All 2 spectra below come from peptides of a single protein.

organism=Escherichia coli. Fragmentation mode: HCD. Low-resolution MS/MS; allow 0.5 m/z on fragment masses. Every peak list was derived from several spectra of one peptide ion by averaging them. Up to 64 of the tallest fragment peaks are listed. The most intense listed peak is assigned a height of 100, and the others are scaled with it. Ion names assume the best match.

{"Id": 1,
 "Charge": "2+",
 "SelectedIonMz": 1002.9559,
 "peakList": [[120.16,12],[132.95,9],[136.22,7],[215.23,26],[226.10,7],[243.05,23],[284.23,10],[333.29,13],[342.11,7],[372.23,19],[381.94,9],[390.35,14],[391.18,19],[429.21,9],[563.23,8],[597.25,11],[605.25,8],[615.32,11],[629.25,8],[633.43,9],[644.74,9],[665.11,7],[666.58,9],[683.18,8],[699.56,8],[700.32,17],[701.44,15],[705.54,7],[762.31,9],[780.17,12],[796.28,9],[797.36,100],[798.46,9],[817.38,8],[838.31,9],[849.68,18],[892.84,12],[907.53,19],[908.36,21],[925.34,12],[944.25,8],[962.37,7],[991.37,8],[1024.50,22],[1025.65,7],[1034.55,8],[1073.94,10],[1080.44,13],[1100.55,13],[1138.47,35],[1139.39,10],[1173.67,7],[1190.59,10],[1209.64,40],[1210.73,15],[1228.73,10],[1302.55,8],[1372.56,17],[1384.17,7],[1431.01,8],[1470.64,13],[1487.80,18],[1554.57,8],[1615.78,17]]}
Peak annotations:
120.16	F immonium
132.95	y1
136.22	Y immonium
215.23	a2
226.10	b2-NH3
243.05	b2
372.23	b3-H2O
390.35	b3
429.21	b4-H2O
563.23	y6
615.32	b6-H2O
633.43	b6
683.18	y7-NH3
700.32	y7
780.17	y15^2 or y8-NH3
796.28	b7
797.36	y8
798.46	y8 isotope
908.36	y9-NH3
925.34	y9
1024.50	y10
1025.65	y10 isotope
1080.44	b10
1138.47	y11
1139.39	y11 isotope
1190.59	b11-H2O
1209.64	y12
1210.73	y12 isotope
1372.56	y13
1470.64	y14-NH3
1487.80	y14
1615.78	y16
Best candidate: ELFGADYANVQPHSGSQAN
Posterior probability: 0.99
Could also be: none

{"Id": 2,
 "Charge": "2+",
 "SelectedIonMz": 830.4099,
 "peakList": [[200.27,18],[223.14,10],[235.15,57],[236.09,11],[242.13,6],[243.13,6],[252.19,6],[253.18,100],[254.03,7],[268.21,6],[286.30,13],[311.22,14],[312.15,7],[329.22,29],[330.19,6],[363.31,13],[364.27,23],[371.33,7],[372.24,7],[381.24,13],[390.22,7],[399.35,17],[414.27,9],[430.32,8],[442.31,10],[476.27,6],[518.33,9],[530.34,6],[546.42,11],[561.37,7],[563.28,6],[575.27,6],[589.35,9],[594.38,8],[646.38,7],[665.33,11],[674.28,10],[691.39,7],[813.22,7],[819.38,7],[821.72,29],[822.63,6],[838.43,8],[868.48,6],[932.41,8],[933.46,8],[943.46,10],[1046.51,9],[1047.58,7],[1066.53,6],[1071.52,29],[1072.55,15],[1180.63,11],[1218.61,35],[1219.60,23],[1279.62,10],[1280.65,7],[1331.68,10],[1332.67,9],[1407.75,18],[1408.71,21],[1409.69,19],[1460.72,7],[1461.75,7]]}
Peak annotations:
200.27	b2
235.15	y2-H2O
253.18	y2
311.22	b3-H2O
329.22	b3
363.31	y3-H2O
364.27	y3-NH3
381.24	y3
414.27	a4
442.31	b4
561.37	a5
589.35	b5
594.38	y5
646.38	b6
665.33	y6
821.72	precursor-H2O^2
943.46	y8
1066.53	b10
1071.52	y10
1072.55	y10 isotope
1180.63	b11
1218.61	y11
1219.60	y11 isotope
1279.62	b12
1280.65	b12 isotope
1331.68	y12
1332.67	y12 isotope
1407.75	b13
1460.72	y13
1461.75	y13 isotope
Best candidate: AKELFGADYANVQPH
Posterior probability: 0.99
Could also be: none

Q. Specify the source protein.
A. Serine hydroxymethyltransferase (glyA, P0A825).

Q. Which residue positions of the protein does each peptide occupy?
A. AKELFGADYANVQPH (82-96), ELFGADYANVQPHSGSQAN (84-102).

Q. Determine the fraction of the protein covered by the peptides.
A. 21 out of 417 residues (5%).